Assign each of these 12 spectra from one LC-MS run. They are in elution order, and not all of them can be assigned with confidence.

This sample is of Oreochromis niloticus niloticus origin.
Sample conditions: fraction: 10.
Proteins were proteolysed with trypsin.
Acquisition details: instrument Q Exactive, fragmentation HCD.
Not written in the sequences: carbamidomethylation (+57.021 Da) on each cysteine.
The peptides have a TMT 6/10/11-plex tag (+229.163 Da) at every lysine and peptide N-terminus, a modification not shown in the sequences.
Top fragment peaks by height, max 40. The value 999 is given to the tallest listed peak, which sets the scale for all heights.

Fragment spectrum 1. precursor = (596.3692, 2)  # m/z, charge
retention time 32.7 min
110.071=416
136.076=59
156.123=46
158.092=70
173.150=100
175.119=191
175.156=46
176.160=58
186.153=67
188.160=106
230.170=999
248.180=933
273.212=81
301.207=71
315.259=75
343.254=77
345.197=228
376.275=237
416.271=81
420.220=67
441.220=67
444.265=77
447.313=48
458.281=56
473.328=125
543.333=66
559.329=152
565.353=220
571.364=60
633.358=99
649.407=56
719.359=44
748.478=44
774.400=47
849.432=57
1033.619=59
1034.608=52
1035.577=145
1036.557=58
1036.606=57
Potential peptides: {"DVVTTAK": "very likely, 90%"}
PTMs: only the fixed ones
Assigned peaks: tag ion = 230.170 | y1 = 376.275 | b1 = 345.197 | a2 = 416.271 | b2 = 444.265 | b3 = 543.333 | y4 = 649.407 | y2 = 447.313 | y5 = 748.478

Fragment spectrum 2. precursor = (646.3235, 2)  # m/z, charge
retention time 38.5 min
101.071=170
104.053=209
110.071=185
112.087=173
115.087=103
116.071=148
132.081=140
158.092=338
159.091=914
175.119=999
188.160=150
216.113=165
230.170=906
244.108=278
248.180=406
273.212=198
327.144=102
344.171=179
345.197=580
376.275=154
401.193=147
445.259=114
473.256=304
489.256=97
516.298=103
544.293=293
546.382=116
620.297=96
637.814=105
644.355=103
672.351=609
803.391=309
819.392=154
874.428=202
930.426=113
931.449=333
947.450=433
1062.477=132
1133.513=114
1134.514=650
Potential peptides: {"DQAQMAGWR": "near certain, 99%"}
PTMs: only the fixed ones
Assigned peaks: y1 = 175.119 | Imm-W = 159.091 | tag ion = 230.170 | b4 = 672.351 | b1 = 345.197 | y8 = 947.450 | y1-NH3 = 158.092 | b7 = 931.449 | b5 = 803.391 | b2 = 473.256 | b3 = 544.293 | int GW = 244.108 | Imm-M = 104.053 | b6 = 874.428 | y2-NH3 = 344.171 | Imm-R-NH3 = 112.087 | Imm-Q = 101.071 | int GW-CO = 216.113 | y7 = 819.392 | y3-NH3 = 401.193 | a2 = 445.259 | y8-NH3 = 930.426 | precursor-NH3++ = 637.814 | a4 = 644.355 | a3 = 516.298 | y4 = 489.256 | y5 = 620.297

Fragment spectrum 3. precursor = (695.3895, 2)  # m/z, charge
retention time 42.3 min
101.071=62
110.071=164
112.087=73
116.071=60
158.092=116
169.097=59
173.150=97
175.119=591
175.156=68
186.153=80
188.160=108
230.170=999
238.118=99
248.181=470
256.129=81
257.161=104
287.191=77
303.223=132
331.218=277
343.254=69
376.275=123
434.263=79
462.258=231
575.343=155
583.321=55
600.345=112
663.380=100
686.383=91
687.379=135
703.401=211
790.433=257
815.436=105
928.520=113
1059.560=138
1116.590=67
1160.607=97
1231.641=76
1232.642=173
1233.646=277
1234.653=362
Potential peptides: {"TMLQSPASAVR": "near certain, 99%"}
PTMs: only the fixed ones
From protein: Desmoplakin a (DSP, I3JTG4)
Assigned peaks: tag ion = 230.170 | y1 = 175.119 | b1 = 331.218 | b5 = 790.433 | b2 = 462.258 | b4 = 703.401 | b3 = 575.343 | y10 = 1059.560 | y7 = 687.379 | a1 = 303.223 | y1-NH3 = 158.092 | y9 = 928.520 | y6 = 600.345 | y8 = 815.436 | y2-NH3 = 257.161 | int SPA-H2O = 238.118 | precursor-H2O++ = 686.383 | int SPA = 256.129 | a2 = 434.263 | Imm-R-NH3 = 112.087 | b9 = 1116.590 | Imm-Q = 101.071 | int PA = 169.097 | y6-NH3 = 583.321

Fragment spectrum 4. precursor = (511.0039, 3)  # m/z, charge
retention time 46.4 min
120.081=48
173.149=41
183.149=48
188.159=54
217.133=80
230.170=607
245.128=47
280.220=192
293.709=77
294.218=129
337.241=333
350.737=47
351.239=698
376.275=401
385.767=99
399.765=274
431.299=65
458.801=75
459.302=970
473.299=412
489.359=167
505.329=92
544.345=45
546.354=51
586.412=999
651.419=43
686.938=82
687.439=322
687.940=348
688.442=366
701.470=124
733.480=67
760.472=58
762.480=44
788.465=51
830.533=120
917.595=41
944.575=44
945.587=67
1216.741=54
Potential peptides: {"KNPFPLK": "near certain, 99%"}
PTMs: only the fixed ones
From protein: Rho GDP-dissociation inhibitor 1 (ARHGDIA, A0A669ESU4)
Assigned peaks: y3 = 586.412 | b2++ = 351.239 | tag ion = 230.170 | b4++ = 473.299 | y1 = 376.275 | b3++ = 399.765 | y2 = 489.359 | b1++ = 294.218 | b2 = 701.470 | y5 = 830.533 | precursor-NH3+++ = 505.329 | int PF-CO = 217.133 | y3++ = 293.709 | y4 = 733.480 | b4 = 945.587 | Imm-F = 120.081 | int PF = 245.128 | y6 = 944.575 | a4 = 917.595

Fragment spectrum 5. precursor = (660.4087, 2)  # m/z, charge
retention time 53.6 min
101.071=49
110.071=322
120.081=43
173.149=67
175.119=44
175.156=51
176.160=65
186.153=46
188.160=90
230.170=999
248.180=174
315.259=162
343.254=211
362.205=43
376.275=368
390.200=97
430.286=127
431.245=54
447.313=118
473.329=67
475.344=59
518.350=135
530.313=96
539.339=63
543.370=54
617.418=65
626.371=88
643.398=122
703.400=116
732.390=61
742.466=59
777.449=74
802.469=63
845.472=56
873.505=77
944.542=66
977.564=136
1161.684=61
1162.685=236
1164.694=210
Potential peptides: {"CLTQLVK": "likely, 75%"}
Assigned peaks: tag ion = 230.170 | y1 = 376.275 | b1 = 390.200 | b6 = 944.542 | b4 = 732.390 | y2 = 475.344 | b5 = 845.472 | Imm-Q = 101.071 | a1 = 362.205

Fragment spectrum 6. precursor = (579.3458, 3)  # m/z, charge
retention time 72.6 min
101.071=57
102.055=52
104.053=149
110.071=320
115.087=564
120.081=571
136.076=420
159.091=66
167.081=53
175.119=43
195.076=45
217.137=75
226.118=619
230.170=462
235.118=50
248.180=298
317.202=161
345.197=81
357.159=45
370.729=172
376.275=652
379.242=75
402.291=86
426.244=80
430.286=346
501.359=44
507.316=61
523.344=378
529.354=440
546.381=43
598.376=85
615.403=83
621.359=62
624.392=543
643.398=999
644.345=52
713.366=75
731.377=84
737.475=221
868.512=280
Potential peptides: {"SIVNPQMITFK": "near certain, 99%"}
PTMs: only the fixed ones
From protein: palmitoyl-protein hydrolase (LYPLA2, A0A669AXU7)
Assigned peaks: b4 = 643.398 | y1 = 376.275 | int PQ = 226.118 | Imm-F = 120.081 | y3 = 624.392 | tag ion = 230.170 | b3 = 529.354 | y2 = 523.344 | b2 = 430.286 | b6 = 868.512 | y4 = 737.475 | b1 = 317.202 | Imm-M = 104.053 | a2 = 402.291 | a4 = 615.403 | y5-NH3++ = 426.244 | Imm-Q = 101.071 | int PQM = 357.159 | a3 = 501.359

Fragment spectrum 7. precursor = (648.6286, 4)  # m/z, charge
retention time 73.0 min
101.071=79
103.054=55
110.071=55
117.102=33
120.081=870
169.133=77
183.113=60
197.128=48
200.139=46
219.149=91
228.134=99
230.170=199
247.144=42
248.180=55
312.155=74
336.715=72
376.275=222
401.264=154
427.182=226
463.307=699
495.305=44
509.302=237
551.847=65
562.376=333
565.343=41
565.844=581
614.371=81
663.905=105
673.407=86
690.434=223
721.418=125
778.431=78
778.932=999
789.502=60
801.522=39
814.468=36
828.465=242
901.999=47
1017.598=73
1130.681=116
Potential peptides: {"KVDSELPVDDVFVQVSK": "near certain, 99%"}
PTMs: only the fixed ones
From protein: Adenylate kinase isoenzyme 1 (AK1, I3KCM4)
Assigned peaks: b10++ = 778.932 | Imm-F = 120.081 | y2 = 463.307 | b6++ = 565.844 | y3 = 562.376 | b11++ = 828.465 | b5++ = 509.302 | int PVDD = 427.182 | y4 = 690.434 | y1 = 376.275 | tag ion = 230.170 | b3++ = 401.264 | b9++ = 721.418 | b6 = 1130.681 | b8++ = 663.905 | int VQ = 228.134 | int VF-CO = 219.149 | y4-NH3 = 673.407 | b7++ = 614.371 | Imm-Q = 101.071 | int PV-CO = 169.133 | int PVD = 312.155 | b5 = 1017.598 | y4-H2O++ = 336.715 | y5 = 789.502 | int PV = 197.128 | b12++ = 901.999 | int VQ-CO = 200.139 | int VF = 247.144 | b3 = 801.522

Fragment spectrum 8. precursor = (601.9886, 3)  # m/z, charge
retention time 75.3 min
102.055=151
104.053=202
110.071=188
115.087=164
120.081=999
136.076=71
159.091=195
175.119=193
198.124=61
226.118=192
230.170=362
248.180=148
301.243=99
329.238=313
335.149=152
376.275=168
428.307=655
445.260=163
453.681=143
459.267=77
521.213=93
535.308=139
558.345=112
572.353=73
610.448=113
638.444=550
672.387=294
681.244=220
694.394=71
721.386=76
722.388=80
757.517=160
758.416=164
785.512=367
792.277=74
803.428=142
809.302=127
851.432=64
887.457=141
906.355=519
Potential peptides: {"VVPLFLPQCGECR": "near certain, 99%"}
PTMs: only the fixed ones
From protein: Alcohol dehydrogenase 8b (LOC100702802, A0A669DET4)
Assigned peaks: Imm-F = 120.081 | b2 = 428.307 | b4 = 638.444 | y7 = 906.355 | b5 = 785.512 | tag ion = 230.170 | b1 = 329.238 | y5 = 681.244 | y1 = 175.119 | int PQ = 226.118 | a5 = 757.517 | y2 = 335.149 | Imm-E = 102.055 | y7++ = 453.681 | y6 = 809.302 | a4 = 610.448 | a1 = 301.243 | y4 = 521.213 | y6-NH3 = 792.277 | int PQ-CO = 198.124

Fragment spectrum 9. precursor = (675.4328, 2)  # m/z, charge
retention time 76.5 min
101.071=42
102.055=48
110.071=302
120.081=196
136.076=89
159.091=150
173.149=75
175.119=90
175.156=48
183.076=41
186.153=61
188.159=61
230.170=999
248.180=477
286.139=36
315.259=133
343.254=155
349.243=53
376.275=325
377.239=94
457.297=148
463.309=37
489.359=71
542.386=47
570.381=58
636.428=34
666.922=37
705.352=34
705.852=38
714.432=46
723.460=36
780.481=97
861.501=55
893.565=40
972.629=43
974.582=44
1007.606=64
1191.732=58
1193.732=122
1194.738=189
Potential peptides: {"LNLGSFIK": "near certain, 99%"}
PTMs: only the fixed ones
From protein: Microfibril associated protein 4, tandem duplicate 4 (MFAP4, A0A669ECH6)
Assigned peaks: tag ion = 230.170 | y1 = 376.275 | Imm-F = 120.081 | b1 = 343.254 | b2 = 457.297 | a1 = 315.259 | y5 = 780.481 | y2 = 489.359 | y7 = 1007.606 | b3 = 570.381 | b6 = 861.501 | a3 = 542.386 | b5 = 714.432 | b7 = 974.582 | y6 = 893.565 | precursor-NH3++ = 666.922 | y4 = 723.460 | y3 = 636.428

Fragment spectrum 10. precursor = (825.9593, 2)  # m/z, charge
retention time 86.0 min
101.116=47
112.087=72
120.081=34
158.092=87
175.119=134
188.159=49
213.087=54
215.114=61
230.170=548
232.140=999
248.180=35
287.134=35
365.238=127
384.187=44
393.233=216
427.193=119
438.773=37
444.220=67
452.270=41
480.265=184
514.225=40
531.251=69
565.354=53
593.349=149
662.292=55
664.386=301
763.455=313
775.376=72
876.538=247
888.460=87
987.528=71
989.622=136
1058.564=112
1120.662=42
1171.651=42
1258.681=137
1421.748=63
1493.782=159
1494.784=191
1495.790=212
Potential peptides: {"YSLAVLLMSPDGR": "near certain, 99%"}
PTMs: only the fixed ones
Assigned peaks: y2 = 232.140 | tag ion = 230.170 | b5 = 763.455 | b4 = 664.386 | b6 = 876.538 | b1 = 393.233 | b2 = 480.265 | b3 = 593.349 | y12 = 1258.681 | b7 = 989.622 | y1 = 175.119 | a1 = 365.238 | y4-NH3 = 427.193 | y10 = 1058.564 | y1-NH3 = 158.092 | y8 = 888.460 | Imm-R-NH3 = 112.087 | y7 = 775.376 | y9 = 987.528 | y5 = 531.251 | y4 = 444.220 | y2-NH3 = 215.114 | y6 = 662.292 | int PD = 213.087 | a3 = 565.354 | y11 = 1171.651 | b8 = 1120.662 | a2 = 452.270 | y5-NH3 = 514.225

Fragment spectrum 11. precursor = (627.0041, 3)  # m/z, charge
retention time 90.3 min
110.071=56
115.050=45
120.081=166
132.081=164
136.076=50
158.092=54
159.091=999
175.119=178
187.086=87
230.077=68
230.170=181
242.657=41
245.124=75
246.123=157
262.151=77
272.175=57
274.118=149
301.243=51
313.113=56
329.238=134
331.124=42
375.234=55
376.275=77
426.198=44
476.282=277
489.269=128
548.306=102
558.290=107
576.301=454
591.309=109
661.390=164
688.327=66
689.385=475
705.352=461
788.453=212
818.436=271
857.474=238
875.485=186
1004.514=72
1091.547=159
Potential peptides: {"VCSLVSWINDTISR": "near certain, 99%"}
PTMs: only the fixed ones
From protein: trypsin (LOC100699793, A0A669FAH6)
Assigned peaks: Imm-W = 159.091 | b4 = 689.385 | y6 = 705.352 | b3 = 576.301 | y4 = 476.282 | y7 = 818.436 | b6-H2O = 857.474 | b5 = 788.453 | b6 = 875.485 | tag ion = 230.170 | y1 = 175.119 | a4 = 661.390 | y9 = 1091.547 | int SW-CO = 246.123 | int SW = 274.118 | b1 = 329.238 | b2 = 489.269 | y5 = 591.309 | b3-H2O = 558.290 | a3 = 548.306 | y2 = 262.151 | y2-NH3 = 245.124 | y8 = 1004.514 | int ND = 230.077 | y6-NH3 = 688.327 | int NDT-H2O = 313.113 | y3 = 375.234 | y1-NH3 = 158.092 | a1 = 301.243 | int NDT = 331.124

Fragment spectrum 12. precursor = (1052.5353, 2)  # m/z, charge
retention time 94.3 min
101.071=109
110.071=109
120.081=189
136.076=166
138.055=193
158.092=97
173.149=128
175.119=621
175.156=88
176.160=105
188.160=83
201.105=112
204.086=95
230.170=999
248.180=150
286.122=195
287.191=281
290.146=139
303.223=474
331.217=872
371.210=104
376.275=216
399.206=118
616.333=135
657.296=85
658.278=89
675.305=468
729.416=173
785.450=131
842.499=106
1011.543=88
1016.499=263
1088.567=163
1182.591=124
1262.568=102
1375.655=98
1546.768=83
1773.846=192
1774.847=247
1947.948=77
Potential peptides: {"TPMGIIMDLLDQQEDR": "near certain, 99%"}
PTMs: only the fixed ones
From protein: PRA1 family protein (ARL6IP5, I3KJS6)
Assigned peaks: tag ion = 230.170 | b1 = 331.217 | y1 = 175.119 | a1 = 303.223 | y5 = 675.305 | y8 = 1016.499 | y15 iso1 = 1774.847 | int PMG = 286.122 | y15 = 1773.846 | b5 = 729.416 | b8 = 1088.567 | y2 = 290.146 | b4 = 616.333 | int PMGI = 399.206 | Imm-Q = 101.071 | b6 = 842.499 | y10 = 1262.568 | y11 = 1375.655 | y1-NH3 = 158.092 | y5-NH3 = 658.278 | y5-H2O = 657.296